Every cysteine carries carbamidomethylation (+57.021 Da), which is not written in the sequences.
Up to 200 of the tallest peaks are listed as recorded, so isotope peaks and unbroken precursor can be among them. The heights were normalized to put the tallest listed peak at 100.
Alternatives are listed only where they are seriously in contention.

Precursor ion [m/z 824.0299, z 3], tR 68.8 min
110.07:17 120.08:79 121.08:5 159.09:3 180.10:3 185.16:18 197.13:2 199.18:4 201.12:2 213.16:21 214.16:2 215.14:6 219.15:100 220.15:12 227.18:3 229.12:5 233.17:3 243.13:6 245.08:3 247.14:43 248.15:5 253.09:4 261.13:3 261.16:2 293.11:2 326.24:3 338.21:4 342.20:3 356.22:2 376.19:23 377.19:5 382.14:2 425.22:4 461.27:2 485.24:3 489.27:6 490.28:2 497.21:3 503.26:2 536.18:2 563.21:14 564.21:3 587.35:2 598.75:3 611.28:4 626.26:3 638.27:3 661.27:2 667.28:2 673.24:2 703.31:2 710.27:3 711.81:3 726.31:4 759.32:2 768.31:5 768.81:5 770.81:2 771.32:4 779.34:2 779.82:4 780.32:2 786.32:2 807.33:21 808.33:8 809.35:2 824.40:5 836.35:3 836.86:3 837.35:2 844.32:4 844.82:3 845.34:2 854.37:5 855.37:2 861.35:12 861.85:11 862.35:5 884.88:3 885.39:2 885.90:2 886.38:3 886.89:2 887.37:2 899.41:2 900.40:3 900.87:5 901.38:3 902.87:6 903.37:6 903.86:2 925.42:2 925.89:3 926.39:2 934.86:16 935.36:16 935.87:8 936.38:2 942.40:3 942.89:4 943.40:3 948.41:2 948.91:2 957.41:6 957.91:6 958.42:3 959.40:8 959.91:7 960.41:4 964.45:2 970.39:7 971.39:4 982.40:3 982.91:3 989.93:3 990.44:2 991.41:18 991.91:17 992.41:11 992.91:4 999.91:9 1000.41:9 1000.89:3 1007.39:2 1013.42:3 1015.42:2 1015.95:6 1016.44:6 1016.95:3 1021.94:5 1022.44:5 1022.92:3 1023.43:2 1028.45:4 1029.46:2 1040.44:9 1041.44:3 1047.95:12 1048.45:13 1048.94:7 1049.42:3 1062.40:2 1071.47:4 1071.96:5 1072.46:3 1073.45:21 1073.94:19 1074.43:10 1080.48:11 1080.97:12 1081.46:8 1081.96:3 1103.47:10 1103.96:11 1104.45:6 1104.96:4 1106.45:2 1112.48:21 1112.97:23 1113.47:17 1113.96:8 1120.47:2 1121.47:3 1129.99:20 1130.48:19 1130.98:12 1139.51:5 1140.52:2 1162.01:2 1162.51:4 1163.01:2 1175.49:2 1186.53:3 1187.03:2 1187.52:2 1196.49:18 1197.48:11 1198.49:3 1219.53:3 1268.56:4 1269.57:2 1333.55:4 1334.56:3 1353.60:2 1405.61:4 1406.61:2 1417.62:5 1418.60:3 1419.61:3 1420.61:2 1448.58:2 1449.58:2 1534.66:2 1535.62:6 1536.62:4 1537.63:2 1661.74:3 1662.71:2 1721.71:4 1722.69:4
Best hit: FVELLM[+15.9949]WSDHPEYPFHDEY
ID confidence: confident, 99%
PTMs: oxidation on M6
Molecular formula: C117H152N24O34S
Monoisotopic mass: 2469.0623 Da
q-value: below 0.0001
Order not shown by the fragments: P11-E12, H16-D17, E18-Y19
What each peak is: imm H 110.07, imm F 120.08, imm F iso1 121.08, imm W 159.09, int. LL-CO 199.18, int. VE-CO 201.12, int. EL-CO 215.14, a2 219.15, a2 iso1 220.15, int. LL 227.18, int. VE 229.12, int. EL 243.13, int. DE 245.08, b2 247.14, b2 iso1 248.15, int. DH 253.09, int. LM[+15.9949] 261.13, y2-H2O 293.11, int. ELL-H2O 338.21, int. VEL 342.20, int. ELL 356.22, b3 376.19, b3 iso1 377.19, int. HDE 382.14, a4 461.27, b4 489.27, b4 iso1 490.28, int. PFHD 497.21, int. M[+15.9949]WSD 536.18, y4 563.21, y4 iso1 564.21, y9²⁺ 598.75, int. PFHDE 626.26, y10²⁺ 667.28, y5 710.27, y12²⁺ 768.31, y12²⁺ iso1 768.81, y6 807.33, y6 iso1 808.33, y13²⁺ 861.35, y13²⁺ iso1 861.85, y13²⁺ iso2 862.35, y14-CH4SO²⁺ 902.87, y14-CH4SO²⁺ iso1 903.37, y14²⁺ 934.86, y14²⁺ iso1 935.36, y14²⁺ iso2 935.87, y15-CH4SO²⁺ 959.40, y15-CH4SO²⁺ iso1 959.91, y15-CH4SO²⁺ iso2 960.41, y7 970.39, y7 iso1 971.39, y15-H2O²⁺ 982.40, y15-H2O²⁺ iso1 982.91, y15²⁺ 991.41, y15²⁺ iso1 991.91, y15²⁺ iso2 992.41, y15²⁺ iso3 992.91, y16-CH4SO²⁺ 1015.95, y16²⁺ 1047.95, y16²⁺ iso1 1048.45, y16²⁺ iso2 1048.94, b17-H2O²⁺ 1071.47, b17²⁺ 1080.48, b17²⁺ iso1 1080.97, y17-H2O²⁺ 1103.47, y17-H2O²⁺ iso1 1103.96, y17²⁺ 1112.48, y17²⁺ iso1 1112.97, y17²⁺ iso2 1113.47, y17²⁺ iso3 1113.96, y18²⁺ 1162.01, y18²⁺ iso1 1162.51, y18²⁺ iso2 1163.01, y9 1196.49, y9 iso1 1197.48, y9 iso2 1198.49, y10 1333.55, y10 iso1 1334.56, y11 1448.58, y11 iso1 1449.58, y12 1535.62, y12 iso1 1536.62, y12 iso2 1537.63, y13 1721.71
Probable co-eluting peptide: VLIFDDSFEHEVWQDADSYR, 3+, precursor 824.37. Ions: b2 213.16, b3 326.24, y3 425.22, y5 611.28, y6 726.31, y7 854.37, y8 1040.44, y9 1139.51, y10 1268.56, y11 1405.61, y12 1534.66

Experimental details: This one is from Scophthalmus maximus. Proteolysis: trypsin. Acquired on Q Exactive HF with HCD.